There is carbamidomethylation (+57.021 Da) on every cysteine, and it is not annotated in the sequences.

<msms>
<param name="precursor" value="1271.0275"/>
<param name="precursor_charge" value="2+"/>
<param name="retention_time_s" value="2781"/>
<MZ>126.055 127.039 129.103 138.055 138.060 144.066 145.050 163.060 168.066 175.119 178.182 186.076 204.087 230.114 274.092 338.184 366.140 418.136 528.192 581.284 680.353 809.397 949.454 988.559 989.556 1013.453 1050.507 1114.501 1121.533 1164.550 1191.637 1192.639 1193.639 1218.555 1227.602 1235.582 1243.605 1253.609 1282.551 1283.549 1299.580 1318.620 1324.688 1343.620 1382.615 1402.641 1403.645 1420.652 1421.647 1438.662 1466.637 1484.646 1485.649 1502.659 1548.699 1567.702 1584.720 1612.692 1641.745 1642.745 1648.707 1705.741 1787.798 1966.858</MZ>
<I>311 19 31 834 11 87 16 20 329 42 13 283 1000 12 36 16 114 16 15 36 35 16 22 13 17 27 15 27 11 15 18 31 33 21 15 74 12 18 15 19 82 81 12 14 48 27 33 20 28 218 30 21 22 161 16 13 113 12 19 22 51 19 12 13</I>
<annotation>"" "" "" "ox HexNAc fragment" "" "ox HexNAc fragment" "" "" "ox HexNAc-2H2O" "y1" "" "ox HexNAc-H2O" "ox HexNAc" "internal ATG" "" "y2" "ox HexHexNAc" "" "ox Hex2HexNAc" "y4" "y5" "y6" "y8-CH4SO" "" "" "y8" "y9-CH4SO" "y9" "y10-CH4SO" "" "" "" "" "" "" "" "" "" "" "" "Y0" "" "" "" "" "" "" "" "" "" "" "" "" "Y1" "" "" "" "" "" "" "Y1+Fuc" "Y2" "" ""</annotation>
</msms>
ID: N(HexNAc3Hex3Fuc1)ATGM(ox)EVGWYR
Est. probability: 90%
Share of listed intensity explained: 68%
Measured neutral mass: 2540.040 Da
Order not shown by the fragments: N1-A2, G4-M5, G8-W9

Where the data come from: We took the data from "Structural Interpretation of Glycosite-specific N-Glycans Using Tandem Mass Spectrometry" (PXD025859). Sample conditions: organism: Mus musculus; material: brain; treatment: untreated; extract: MAX glycopeptide enrichment. Proteins were cut into peptides with trypsin. How were the spectra acquired? On Orbitrap Fusion Lumos, using HCD.